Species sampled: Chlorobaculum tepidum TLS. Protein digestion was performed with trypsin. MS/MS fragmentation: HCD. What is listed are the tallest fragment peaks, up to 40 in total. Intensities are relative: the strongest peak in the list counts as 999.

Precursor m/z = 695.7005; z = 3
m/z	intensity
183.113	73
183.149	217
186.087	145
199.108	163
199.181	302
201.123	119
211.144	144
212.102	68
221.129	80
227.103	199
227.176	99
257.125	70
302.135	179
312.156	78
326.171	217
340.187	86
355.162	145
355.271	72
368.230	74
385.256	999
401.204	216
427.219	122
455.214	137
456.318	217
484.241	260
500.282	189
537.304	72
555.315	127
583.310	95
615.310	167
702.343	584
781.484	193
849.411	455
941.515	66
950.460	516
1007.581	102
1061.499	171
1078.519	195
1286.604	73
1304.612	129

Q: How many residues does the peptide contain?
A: 18 residues long.

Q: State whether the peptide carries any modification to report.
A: None to report.

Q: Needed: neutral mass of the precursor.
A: With 1.00728 as the proton mass, (m/z − 1.00728) × 3 = 2084.080 Da.

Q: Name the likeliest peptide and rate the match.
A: LLKTPLDPEQTFSDDPLR
ID confidence: high

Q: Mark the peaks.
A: y3 = 385.256, y6 = 702.343, y8 = 950.460, y7 = 849.411, a2 = 199.181, PL-CO internal = 183.149, b4 = 456.318, PLD internal = 326.171, PE internal = 227.103, y9 = 1078.519, b7 = 781.484, y4 = 500.282, y9-NH3 = 1061.499, y5 = 615.310, TP internal = 199.108, PEQ internal = 355.162, PL internal = 211.144, LDPE internal = 455.214, y11 = 1304.612, TPLD internal = 427.219, b9 = 1007.581, b2 = 227.176, y3-NH3 = 368.230, y11-H2O = 1286.604, b3 = 355.271